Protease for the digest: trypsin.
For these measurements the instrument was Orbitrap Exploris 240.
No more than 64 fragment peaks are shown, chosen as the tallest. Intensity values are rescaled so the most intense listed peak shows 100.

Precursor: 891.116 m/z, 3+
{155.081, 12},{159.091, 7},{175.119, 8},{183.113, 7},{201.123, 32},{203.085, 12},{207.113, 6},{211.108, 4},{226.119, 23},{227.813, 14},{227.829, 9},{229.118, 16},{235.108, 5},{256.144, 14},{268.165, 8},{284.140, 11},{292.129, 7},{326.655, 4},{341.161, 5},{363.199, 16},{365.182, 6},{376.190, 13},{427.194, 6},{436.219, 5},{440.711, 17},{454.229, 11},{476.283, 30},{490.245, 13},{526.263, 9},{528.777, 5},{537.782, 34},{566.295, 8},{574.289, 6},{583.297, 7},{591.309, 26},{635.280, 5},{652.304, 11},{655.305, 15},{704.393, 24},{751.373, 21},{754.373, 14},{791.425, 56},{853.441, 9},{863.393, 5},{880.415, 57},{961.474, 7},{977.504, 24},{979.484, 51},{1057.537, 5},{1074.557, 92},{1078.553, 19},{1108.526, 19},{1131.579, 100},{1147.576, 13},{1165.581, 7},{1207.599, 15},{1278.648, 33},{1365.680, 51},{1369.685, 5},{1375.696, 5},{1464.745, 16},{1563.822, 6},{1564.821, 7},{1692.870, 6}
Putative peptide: EVPGAPSQNVEVVSFGPWSLDLSTR, firm, 99%
Modifications: none
Calculated monoisotopic mass: 2670.3289 Da
Matched intensity: 82%
Backbone bonds with an ion: 17 of 24
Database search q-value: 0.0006
Neutral mass: 2670.326 Da
Order not fixed by the main ion series: E1-V2, P3-A5, P6-N9, S23-T24
Explained peaks: 175.119 y1+, 363.199 y3+, 476.283 y4+, 591.309 y5+, 704.393 y6+, 791.425 y7+, 977.504 y8+, 1074.557 y9+, 537.782 y9++, 1131.579 y10+, 566.295 y10++, 1278.648 y11+, 1365.680 y12+, 1464.745 y13+, 1563.822 y14+, 1692.870 y15+, 229.118 b2+, 454.229 b5+, 880.415 b9+, 979.484 b10+, 1108.526 b11+, 1207.599 b12+, 574.289 y5-NH3+, 1057.537 y9-NH3+, 528.777 y9-H2O++, 211.108 b2-H2O+, 365.182 b4-H2O+, 436.219 b5-H2O+, 863.393 b9-NH3+, 961.474 b10-H2O+, 1375.696 b14-H2O+, 201.123 a2+, 155.081 PG internal, 207.113 SF-CO internal, 226.119 PGA internal, 235.108 SF internal, 256.144 PW-CO internal, 284.140 PW internal, 292.129 SFG internal, 341.161 GPW internal, 427.194 PSQN internal, 526.263 PSQNV internal, 655.305 PSQNVE internal, 159.091 imm(W), 1564.821 y14+ iso1